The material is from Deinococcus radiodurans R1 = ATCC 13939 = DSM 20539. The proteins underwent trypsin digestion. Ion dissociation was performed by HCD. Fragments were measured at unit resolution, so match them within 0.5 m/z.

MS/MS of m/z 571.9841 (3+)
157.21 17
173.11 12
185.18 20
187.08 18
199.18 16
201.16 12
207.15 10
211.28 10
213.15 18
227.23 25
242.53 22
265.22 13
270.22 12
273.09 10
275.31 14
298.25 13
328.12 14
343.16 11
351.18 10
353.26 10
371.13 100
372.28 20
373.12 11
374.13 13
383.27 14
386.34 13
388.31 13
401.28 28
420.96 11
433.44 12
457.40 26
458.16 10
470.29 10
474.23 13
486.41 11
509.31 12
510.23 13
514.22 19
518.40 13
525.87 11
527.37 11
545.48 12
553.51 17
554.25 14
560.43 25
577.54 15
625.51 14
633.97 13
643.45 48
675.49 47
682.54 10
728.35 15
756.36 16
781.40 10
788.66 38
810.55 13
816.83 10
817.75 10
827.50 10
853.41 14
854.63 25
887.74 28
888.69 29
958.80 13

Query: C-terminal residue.
It is lysine (K).

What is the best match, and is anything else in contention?
QEISGQLAVLDTALQK 0.99

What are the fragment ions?
- y_2, 275.31
- b_3-H2O, 353.26
- b_3, 371.13
- b_3 13C, 372.28
- y_3, 388.31
- y_5, 560.43
- b_6-H2O, 625.51
- b_6, 643.45
- y_6, 675.49
- b_7, 756.36
- y_7, 788.66
- b_8, 827.50
- y_8, 887.74
- y_9, 958.80

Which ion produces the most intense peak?
m/z 371.13 is due to b_3, that is, the first 3 residues (QEI), charge 1+.

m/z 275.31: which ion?
m/z 275.31 corresponds to y_2, i.e. the last 2 residues (QK), charge 1+.

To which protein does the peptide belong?
Uncharacterized protein (DR_B0089, Q9RZN4), residues 57 to 72.

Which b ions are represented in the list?
b3, b6, b7 and b8.